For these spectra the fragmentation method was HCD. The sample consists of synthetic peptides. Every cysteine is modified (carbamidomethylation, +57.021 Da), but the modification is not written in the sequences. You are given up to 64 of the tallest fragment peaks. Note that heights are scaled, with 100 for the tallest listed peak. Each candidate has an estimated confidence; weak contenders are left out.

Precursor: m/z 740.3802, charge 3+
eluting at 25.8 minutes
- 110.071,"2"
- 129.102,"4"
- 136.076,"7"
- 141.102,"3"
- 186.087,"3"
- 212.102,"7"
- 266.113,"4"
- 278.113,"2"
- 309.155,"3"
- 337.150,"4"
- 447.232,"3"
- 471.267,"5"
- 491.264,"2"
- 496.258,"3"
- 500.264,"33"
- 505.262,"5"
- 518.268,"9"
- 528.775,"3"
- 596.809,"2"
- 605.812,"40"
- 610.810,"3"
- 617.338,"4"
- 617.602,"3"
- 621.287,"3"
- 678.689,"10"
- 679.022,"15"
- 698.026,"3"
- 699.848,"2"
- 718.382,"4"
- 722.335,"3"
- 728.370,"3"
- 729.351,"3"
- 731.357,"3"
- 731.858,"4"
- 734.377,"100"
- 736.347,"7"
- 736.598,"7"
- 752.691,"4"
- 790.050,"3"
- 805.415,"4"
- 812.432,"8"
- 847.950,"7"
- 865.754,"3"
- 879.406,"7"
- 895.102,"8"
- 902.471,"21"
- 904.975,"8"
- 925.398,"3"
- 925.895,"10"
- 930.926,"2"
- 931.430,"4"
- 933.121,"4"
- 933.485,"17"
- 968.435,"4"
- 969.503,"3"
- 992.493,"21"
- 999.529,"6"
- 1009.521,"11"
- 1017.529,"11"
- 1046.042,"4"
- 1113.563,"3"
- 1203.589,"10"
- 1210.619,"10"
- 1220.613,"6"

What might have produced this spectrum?
QGPAGNASRGLPGGPPSTVASGAGR
Estimated confidence: 99%

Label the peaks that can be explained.
186.087: b2; 212.102: internal PGG; 266.113: b3-17; 309.155: internal PGGP; 337.150: b4-17; 447.232: y5; 491.264: y11-18(2+); 496.258: b11-18(2+); 500.264: y11(2+); 505.262: b11(2+); 518.268: y6; 528.775: y12(2+); 596.809: y14-18(2+); 605.812: y14(2+); 610.810: b14(2+); 617.338: y7; 678.689: y23(3+); 679.022: y23(3+) 13C; 718.382: y8; 734.377: p-18(3+); 805.415: y9; 812.432: y18(2+); 847.950: y19(2+); 879.406: b10-17; 902.471: y10; 904.975: y20(2+); 933.485: y21(2+); 992.493: b11-17; 999.529: y11; 1009.521: b11; 1017.529: y23(2+); 1046.042: y24(2+); 1113.563: y13; 1203.589: b14-17; 1210.619: y14; 1220.613: b14